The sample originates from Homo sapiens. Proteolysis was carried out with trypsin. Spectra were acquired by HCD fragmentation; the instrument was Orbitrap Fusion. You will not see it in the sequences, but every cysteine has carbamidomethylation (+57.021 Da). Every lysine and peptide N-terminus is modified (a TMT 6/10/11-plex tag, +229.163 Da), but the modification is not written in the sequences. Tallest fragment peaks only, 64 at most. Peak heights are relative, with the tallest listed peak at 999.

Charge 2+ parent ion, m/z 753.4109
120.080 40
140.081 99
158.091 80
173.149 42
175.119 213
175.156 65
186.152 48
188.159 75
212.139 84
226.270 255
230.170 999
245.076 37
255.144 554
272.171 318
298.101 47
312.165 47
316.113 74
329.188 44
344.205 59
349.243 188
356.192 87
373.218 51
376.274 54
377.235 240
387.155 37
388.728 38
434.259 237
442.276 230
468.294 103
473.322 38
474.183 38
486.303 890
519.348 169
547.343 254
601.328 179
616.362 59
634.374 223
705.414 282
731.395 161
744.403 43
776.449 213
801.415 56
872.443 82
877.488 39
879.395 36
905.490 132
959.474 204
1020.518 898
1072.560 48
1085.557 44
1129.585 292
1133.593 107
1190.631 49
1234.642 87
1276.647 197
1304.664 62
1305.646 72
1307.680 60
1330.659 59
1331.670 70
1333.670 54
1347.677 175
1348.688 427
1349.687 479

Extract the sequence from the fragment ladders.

For the precursor at m/z 753.4109 in charge state 2+, the neutral mass is 1504.807 Da.

y-ion ladder, read starting at the C-terminus, from H2O plus a proton (19.018):
y1 175.119: +156.101 = R
y2 272.171: +97.052 = P
y3 373.218: +101.047 = T
y4 486.303: +113.085 = L/I
y5 601.328: +115.025 = D
y7 801.415: +200.087 = maybe A + E; order not shown
y8 872.443: +71.028 = A
y9 959.474: +87.031 = S
y10 1072.560: +113.086 = L/I
y11 1129.585: +57.025 = G
Final y -> MH+: 376.23 = F with the terminal +229.16

Start at 1.007 (a proton) and follow the b series from the N-terminus:
b1 377.235: +376.228 = F with the terminal +229.16
b2 434.259: +57.024 = G
b3 547.343: +113.084 = L/I
b4 634.374: +87.031 = S
b5 705.414: +71.040 = A
b6 776.449: +71.035 = A
b7 905.490: +129.041 = E
b8 1020.518: +115.028 = D
b9 1133.593: +113.075 = L/I
b10 1234.642: +101.049 = T
Mass difference, last b ion to MH+ minus H2O: 253.16 = maybe P + R; order not shown

Matched peptide: FGLSAAEDITPR. Calculated mass: 1504.809 Da. The steps do not tell L from I, so the letters chosen there are not shown by the ladders.

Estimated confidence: secure
Peak identities:
120.080	imm(F)
158.091	y1-NH3
175.119	y1
230.170	tag ion
245.076	internal ED
255.144	y2-NH3
272.171	y2
298.101	internal AED-H2O
316.113	internal AED
349.243	a1
356.192	y3-NH3
373.218	y3
377.235	b1
434.259	b2
468.294	y4-H2O
486.303	y4
519.348	a3
547.343	b3
601.328	y5
616.362	b4-H2O
634.374	b4
705.414	b5
744.403	precursor-H2O²⁺
776.449	b6
801.415	y7
872.443	y8
905.490	b7
959.474	y9
1020.518	b8
1072.560	y10
1129.585	y11
1133.593	b9
1234.642	b10